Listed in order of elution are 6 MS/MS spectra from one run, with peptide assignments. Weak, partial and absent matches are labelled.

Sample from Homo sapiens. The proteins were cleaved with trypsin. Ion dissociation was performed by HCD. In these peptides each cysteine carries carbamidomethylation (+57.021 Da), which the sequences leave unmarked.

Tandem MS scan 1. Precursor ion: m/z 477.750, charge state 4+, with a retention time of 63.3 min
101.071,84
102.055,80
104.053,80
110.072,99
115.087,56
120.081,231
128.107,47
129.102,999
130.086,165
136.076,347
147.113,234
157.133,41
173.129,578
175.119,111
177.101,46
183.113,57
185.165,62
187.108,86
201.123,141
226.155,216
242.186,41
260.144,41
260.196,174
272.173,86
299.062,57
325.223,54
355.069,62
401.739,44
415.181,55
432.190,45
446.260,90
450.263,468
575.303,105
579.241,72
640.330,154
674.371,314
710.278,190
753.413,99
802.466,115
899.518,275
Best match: MKGDYDVTVPKVEGEIK - 0.99
Formula: C84H138N20O28S
Organism: Homo sapiens
Peak labels:
102.055: immonium E
104.053: immonium M
129.102: y1-H2O
130.086: y1-NH3
136.076: immonium Y
147.113: y1
173.129: int. VT-CO
183.113: int. VT-H2O
201.123: int. VT
226.155: int. PK
242.186: y2-H2O
260.144: b2
260.196: y2
325.223: int. VPK
401.739: y7^2+
415.181: int. VEGE
432.190: b4
446.260: y4
450.263: y8^2+
575.303: y5
640.330: int. PKVEGE
674.371: y6
710.278: b6
802.466: y7
899.518: y8

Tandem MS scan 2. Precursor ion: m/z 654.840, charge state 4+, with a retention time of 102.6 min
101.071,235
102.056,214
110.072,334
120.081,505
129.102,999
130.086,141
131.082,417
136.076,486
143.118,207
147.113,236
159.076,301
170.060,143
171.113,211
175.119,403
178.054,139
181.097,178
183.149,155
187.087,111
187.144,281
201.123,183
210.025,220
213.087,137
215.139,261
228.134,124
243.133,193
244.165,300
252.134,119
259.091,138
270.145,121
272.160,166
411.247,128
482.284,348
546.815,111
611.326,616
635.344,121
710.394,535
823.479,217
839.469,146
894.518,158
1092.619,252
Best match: SALEEFSKM[Oxidation]KEEVPTALVEAHVR - 0.90
Formula: C114H186N30O38S
Organism: Homo sapiens
Peak labels:
102.056: immonium E
110.072: immonium H
120.081: immonium F
131.082: a2
159.076: b2
175.119: y1
215.139: int. LE-CO
243.133: int. LE
244.165: a3
252.134: int. PTA-H2O
259.091: int. EE
270.145: int. PTA
272.160: b3
411.247: y3
482.284: y4
546.815: y10^2+
611.326: y5
710.394: y6
823.479: y7
894.518: y8
1092.619: y10

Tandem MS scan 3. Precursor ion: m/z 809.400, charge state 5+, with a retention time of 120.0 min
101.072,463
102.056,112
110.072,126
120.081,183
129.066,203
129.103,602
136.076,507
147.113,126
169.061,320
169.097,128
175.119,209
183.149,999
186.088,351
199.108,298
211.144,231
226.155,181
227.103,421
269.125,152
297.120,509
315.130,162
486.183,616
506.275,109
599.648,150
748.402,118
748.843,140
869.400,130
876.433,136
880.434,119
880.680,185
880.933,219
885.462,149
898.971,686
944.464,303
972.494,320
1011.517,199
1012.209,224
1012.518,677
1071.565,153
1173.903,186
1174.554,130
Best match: EGQPIPESGDPKGTPKSDAEPEPGNLSEKVSHLESMLR - 0.60; something else - 0.40
Peak labels:
101.072: immonium Q
102.056: a1
110.072: immonium H
169.061: b2-H2O
175.119: y1
269.125: int. PGN
297.120: b3-H2O
315.130: b3
486.183: int. PESGD
506.275: y4
599.648: y16^3+
748.402: y6
885.462: y7
898.971: y16^2+
972.494: y8
1071.565: y9

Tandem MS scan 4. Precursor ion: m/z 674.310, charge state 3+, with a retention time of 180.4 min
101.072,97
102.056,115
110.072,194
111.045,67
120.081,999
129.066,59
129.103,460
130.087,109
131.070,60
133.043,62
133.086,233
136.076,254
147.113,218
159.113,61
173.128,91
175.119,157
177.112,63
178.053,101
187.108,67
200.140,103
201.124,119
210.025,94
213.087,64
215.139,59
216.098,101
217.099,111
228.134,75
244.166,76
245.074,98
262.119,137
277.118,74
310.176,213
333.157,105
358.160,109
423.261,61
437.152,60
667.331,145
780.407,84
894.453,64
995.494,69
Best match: FNACFESVATNIDEIYK - 0.90
Formula: C90H133N21O30S
Organism: Homo sapiens
Peak labels:
102.056: immonium E
120.081: immonium F
129.103: y1-H2O
130.087: y1-NH3
133.043: immonium C(cam)
136.076: immonium Y
147.113: y1
159.113: int. SV-CO
187.108: int. SV
200.140: int. NI-CO
216.098: int. TN
228.134: int. NI
262.119: b2
277.118: int. FE
310.176: y2
333.157: b3
358.160: int. IDE
423.261: y3
437.152: int. CFE
667.331: y5
894.453: y7

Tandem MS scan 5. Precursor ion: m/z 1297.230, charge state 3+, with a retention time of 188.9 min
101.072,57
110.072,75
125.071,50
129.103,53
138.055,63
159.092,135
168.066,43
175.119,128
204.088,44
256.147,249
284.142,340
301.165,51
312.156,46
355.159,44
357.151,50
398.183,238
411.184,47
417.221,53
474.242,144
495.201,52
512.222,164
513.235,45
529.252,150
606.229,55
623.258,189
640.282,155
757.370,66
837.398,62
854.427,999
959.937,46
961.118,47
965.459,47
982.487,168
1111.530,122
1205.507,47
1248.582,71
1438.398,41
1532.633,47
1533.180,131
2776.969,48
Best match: DAPWNNQPDAAWNSQFEGPWN[Deamidated]SQHEQPPWGGGQR - 0.45; DAPWNNQPDAAWNSQFEGPWNSQ[Deamidated]HEQPPWGGGQR - 0.35; something else - 0.20
The fragments leave the site open.
Peak labels, assuming the first:
101.072: immonium Q
110.072: immonium H
159.092: immonium W
175.119: y1
256.147: int. PW-CO
284.142: int. PW
355.159: int. EQP
357.151: int. NNQ
398.183: int. PWN
417.221: y4
474.242: y5
512.222: int. PWNN
640.282: int. PWNNQ
757.370: y7
837.398: y8-NH3
854.427: y8
959.937: y17^2+
965.459: y9-NH3
982.487: y9
1111.530: y10
1248.582: y11

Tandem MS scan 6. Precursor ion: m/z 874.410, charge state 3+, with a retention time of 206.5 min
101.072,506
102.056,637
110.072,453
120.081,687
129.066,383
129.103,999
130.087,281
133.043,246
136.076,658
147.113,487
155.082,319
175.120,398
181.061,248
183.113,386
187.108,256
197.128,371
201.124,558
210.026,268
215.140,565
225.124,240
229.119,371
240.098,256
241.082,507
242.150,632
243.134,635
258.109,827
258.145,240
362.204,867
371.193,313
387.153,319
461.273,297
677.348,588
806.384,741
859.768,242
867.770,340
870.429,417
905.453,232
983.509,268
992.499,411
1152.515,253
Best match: ELIQEEQIQ[Deamidated]EVECSVESEVSQK - 0.85; ELIQEEQIQEVECSVESEVSQK at M+1 - 0.10
The 1 Da shift has two readings: isotope or deamidation.
Formula: C108H177N27O46S
Peak labels, assuming the first:
101.072: immonium Q
102.056: a1
129.103: y1-H2O
130.087: y1-NH3
133.043: immonium C(cam)
147.113: y1
187.108: int. SV
201.124: int. EV-CO
215.140: a2
225.124: b2-H2O
229.119: int. EV
240.098: int. QE-H2O
242.150: int. IQ
243.134: b2
258.109: int. QE
258.145: y2-NH3
362.204: y3
371.193: int. IQE
387.153: int. QEE
461.273: y4
677.348: y6
806.384: y7
870.429: b7
905.453: y8
983.509: b8
992.499: y9
1152.515: y10